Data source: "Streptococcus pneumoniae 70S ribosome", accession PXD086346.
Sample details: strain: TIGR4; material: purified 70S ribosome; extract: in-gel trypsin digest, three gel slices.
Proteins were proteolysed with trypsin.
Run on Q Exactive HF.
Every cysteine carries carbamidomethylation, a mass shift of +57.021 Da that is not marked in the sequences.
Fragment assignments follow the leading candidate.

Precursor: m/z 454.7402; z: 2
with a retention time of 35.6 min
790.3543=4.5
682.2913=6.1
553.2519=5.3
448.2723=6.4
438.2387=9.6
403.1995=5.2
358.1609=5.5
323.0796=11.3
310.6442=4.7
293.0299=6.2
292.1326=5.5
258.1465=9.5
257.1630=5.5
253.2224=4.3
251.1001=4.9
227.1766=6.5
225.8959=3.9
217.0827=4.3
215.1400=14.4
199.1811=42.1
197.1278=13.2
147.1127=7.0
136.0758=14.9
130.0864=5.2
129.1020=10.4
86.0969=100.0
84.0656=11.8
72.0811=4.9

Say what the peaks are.
- y1 +K, 147.1127
- y3 +YQ, 438.2387
- y4 +D, 553.2519
- y5 +E, 682.2913
- b2 +LL, 227.1766
- y1-H2O, 129.1020
- y1-NH3, 130.0864
- y2-H2O, 257.1630
- y2-NH3, 258.1465
- a2, 199.1811
- int(LED), 358.1609
- Imm-L/I, 86.0969
- Imm-Y, 136.0758

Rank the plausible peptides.
LLEDYQK (prob. 0.85) / ILEDYQK (prob. 0.10)
Leucine and isoleucine cannot be told apart here.

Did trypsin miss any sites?
None were missed.

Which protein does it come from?
Cation efflux family protein (SP_1552, A0A0H2UQT7), residues 215 to 221.

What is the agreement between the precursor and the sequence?
Calculation gives m/z 454.7398, hence an error of +0.8 ppm.